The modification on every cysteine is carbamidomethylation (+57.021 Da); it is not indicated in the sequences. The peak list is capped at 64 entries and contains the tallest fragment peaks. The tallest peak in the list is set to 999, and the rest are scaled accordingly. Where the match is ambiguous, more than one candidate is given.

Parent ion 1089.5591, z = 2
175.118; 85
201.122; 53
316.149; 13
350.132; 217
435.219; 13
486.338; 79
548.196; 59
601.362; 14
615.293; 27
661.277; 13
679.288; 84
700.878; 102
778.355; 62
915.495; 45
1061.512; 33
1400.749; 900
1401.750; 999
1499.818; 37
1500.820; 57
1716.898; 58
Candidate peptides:
  YADLSEVPATECLKDVVIR	0.90
Formula: C95H156N24O32S | Calculated monoisotopic mass: 2177.1038 Da | Matched intensity: 92% | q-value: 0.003
Labelled peaks: y_1 175.118, LS internal 201.122, DLS internal 316.149, b_3 350.132, y_4 486.338, y_5 601.362, b_6-H2O 661.277, b_6 679.288, y_12++ 700.878, b_7 778.355, y_12 1400.749, y_12 M+1 1401.750, y_13 1499.818, y_13 M+1 1500.820

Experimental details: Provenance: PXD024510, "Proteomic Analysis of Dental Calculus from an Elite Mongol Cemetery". Experimental condition: organism: Homo sapiens; material: dental calculus (archaeological); extract: SP3 protein extraction, trypsin digest. Proteolysis: trypsin. Measured on Q Exactive.